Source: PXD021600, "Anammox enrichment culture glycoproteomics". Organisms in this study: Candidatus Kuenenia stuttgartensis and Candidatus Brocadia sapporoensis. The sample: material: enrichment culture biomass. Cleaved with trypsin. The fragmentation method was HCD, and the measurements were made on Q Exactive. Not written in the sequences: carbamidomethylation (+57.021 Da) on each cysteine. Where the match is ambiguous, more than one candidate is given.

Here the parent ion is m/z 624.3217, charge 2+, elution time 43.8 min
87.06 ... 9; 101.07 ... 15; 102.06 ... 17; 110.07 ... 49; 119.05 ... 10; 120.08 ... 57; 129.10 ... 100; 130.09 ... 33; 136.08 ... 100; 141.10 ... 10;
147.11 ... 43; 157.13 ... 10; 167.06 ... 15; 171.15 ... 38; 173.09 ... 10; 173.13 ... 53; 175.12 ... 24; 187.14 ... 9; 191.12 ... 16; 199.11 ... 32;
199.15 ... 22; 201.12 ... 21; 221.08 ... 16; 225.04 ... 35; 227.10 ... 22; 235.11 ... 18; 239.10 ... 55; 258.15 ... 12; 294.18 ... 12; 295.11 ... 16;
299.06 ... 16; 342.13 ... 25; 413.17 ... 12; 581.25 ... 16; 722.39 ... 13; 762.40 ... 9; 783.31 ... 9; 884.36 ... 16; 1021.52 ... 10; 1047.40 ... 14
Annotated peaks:
immonium Q	101.07
immonium E	102.06
immonium F	120.08
y1-H2O+	129.10
y1-NH3+	130.09
y1+	147.11
a2+	199.11
b2+	227.10
y2+	294.18
b3+	342.13
b4+	413.17
y6+	722.39
Interpretation: PEDALTQQAFK [0.99]
Modified residues: none | Elemental formula: C55H86N14O19 | Precursor error: +7.6 ppm | Cleavages seen: 6 of 10 | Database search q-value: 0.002 | From protein: Glutamate synthase (NADPH) large chain (KsCSTR_11170, Q1PYI0) | Peptide ends: one end was not made by the enzyme | Residues the ladder does not order: P1-E2, T6-A9